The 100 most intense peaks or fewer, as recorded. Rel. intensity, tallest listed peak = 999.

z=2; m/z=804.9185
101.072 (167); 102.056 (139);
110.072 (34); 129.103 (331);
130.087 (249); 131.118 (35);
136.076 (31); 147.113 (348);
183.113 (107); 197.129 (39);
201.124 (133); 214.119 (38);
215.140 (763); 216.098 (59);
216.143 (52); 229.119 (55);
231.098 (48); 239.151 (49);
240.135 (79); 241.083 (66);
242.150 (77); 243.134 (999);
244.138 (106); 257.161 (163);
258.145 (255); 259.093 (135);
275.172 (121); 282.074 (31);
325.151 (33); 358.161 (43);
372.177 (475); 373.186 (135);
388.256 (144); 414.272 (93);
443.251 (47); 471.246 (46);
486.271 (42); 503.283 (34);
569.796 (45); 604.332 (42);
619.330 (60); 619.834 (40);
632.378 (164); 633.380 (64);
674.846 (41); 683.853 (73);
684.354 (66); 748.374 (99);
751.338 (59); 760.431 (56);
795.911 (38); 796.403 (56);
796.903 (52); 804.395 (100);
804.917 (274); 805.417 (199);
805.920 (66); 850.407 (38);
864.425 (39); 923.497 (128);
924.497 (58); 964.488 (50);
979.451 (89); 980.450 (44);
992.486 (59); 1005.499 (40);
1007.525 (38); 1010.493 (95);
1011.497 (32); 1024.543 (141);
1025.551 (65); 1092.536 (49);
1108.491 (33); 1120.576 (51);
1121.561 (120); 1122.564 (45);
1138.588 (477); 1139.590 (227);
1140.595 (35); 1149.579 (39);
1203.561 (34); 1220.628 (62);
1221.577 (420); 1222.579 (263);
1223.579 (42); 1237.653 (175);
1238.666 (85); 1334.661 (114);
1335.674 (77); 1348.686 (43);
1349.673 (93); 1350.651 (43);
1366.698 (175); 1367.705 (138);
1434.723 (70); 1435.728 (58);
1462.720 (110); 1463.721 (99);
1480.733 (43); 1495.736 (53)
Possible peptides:
#1 LEEVNTYRTDLQK [near certain]
Modifications: none
Monoisotopic mass: 1607.8155 Da
Mass error: +4.3 ppm
Matched intensity: 87%
Bond coverage: 12 of 12
Protein match: Apolipoprotein A-IV (APOA4, F6RZ27)
Precursor neutral mass: 1607.822 Da
Peak labels: 147.113 is y1 | 275.172 is y2 | 388.256 is y3 | 503.283 is y4 | 604.332 is y5 | 760.431 is y6 | 923.497 is y7 | 1024.543 is y8 | 1138.588 is y9 | 569.796 is y9²⁺ | 1237.653 is y10 | 619.330 is y10²⁺ | 1366.698 is y11 | 683.853 is y11²⁺ | 1495.736 is y12 | 748.374 is y12²⁺ | 243.134 is b2 | 372.177 is b3 | 471.246 is b4 | 1005.499 is b8 | 1221.577 is b10 | 1334.661 is b11 | 1462.720 is b12 | 129.103 is y1-H2O | 130.087 is y1-NH3 | 257.161 is y2-H2O | 258.145 is y2-NH3 | 1007.525 is y8-NH3 | 1120.576 is y9-H2O | 1121.561 is y9-NH3 | 1220.628 is y10-NH3 | 1348.686 is y11-H2O | 1349.673 is y11-NH3 | 674.846 is y11-H2O²⁺ | 1203.561 is b10-H2O | 215.140 is a2 | 443.251 is a4 | 1434.723 is a12 | 795.911 is prec-H2O²⁺ | 796.403 is prec-NH3²⁺ | 804.917 is prec²⁺ | 201.124 is int. EV-CO | 214.119 is int. VN | 216.098 is int. NT | 229.119 is int. EV | 231.098 is int. EE-CO | 241.083 is int. EE-H2O | 242.150 is int. LQ | 259.093 is int. EE | 358.161 is int. EEV | 373.186 is int. RTD | 486.271 is int. RTDL | 101.072 is Q immonium | 102.056 is E immonium | 136.076 is Y immonium | 216.143 is a2 M+1 | 244.138 is b2 M+1 | 619.834 is y10²⁺ M+1 | 684.354 is y11²⁺ M+1 | 796.903 is prec-NH3²⁺ M+1 | 805.417 is prec²⁺ M+1 | 805.920 is prec²⁺ M+2 | 924.497 is y7 M+1 | 1025.551 is y8 M+1 | 1122.564 is y9-NH3 M+1 | 1139.590 is y9 M+1 | 1140.595 is y9 M+2 | 1222.579 is b10 M+1 | 1223.579 is b10 M+2 | 1238.666 is y10 M+1 | 1335.674 is b11 M+1 | 1367.705 is y11 M+1 | 1435.728 is a12 M+1 | 1463.721 is b12 M+1

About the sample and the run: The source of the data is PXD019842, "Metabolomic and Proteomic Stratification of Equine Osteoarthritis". The sample material stems from Equus caballus. Sample conditions: material: synovial fluid; extract: ProteoMiner depleted. Proteins were proteolysed with trypsin. Measurements were performed with Q Exactive as the instrument.